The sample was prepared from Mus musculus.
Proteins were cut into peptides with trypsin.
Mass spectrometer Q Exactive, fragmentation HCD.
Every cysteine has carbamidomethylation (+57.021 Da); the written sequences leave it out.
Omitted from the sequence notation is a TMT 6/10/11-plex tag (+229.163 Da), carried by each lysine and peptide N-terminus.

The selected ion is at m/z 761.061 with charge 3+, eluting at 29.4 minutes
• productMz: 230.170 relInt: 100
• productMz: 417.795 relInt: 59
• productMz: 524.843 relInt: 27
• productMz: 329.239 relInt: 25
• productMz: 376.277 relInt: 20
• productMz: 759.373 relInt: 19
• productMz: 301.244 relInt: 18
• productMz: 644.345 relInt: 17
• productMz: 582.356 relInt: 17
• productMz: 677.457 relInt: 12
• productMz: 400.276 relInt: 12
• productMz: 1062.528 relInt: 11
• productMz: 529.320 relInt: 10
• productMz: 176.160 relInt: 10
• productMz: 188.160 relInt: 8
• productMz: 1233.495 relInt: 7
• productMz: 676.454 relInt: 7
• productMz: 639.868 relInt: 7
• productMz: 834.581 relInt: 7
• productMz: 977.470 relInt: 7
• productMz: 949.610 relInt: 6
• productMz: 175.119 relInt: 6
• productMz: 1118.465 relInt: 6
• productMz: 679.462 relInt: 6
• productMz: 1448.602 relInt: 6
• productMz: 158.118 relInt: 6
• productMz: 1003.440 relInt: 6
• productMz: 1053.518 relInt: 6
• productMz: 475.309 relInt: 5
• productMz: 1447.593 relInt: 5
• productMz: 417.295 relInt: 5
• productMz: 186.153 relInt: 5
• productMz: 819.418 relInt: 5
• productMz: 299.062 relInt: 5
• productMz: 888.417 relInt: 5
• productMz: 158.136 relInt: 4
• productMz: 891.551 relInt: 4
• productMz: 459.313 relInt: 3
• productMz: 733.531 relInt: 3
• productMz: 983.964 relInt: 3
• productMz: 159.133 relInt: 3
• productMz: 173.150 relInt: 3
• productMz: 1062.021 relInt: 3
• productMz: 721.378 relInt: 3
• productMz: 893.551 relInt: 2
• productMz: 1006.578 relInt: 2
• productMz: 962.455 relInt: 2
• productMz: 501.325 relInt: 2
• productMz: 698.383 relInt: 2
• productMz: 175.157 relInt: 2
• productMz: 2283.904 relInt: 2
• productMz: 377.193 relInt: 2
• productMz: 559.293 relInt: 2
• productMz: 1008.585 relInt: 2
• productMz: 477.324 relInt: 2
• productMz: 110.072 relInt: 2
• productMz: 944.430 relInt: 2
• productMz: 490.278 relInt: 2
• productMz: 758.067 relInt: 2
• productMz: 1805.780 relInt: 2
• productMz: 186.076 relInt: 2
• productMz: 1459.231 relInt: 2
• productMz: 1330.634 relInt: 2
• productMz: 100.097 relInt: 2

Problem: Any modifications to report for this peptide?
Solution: Negative.

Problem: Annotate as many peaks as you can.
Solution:
230.170 whole tag
417.795 y3^2+
524.843 y5^2+
329.239 b1
376.277 y1
759.373 b5
301.244 a1
644.345 b4
582.356 y6^2+
400.276 b2
529.320 b3
1233.495 b9
639.868 y7^2+
834.581 y3
949.610 y4
1118.465 b8
1448.602 b11 M+1
1003.440 b7
475.309 y4^2+
1447.593 b11
819.418 y10^2+
888.417 b6
459.313 int. TK
733.531 y2
501.325 a3

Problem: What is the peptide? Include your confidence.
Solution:
1. VAEDDEDDDVDTKK (99%)

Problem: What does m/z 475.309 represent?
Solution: m/z 475.309 represents y4^2+, namely the last 4 residues (DTKK), charge 2+.

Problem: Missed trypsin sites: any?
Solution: 1; cleavage was missed after K13.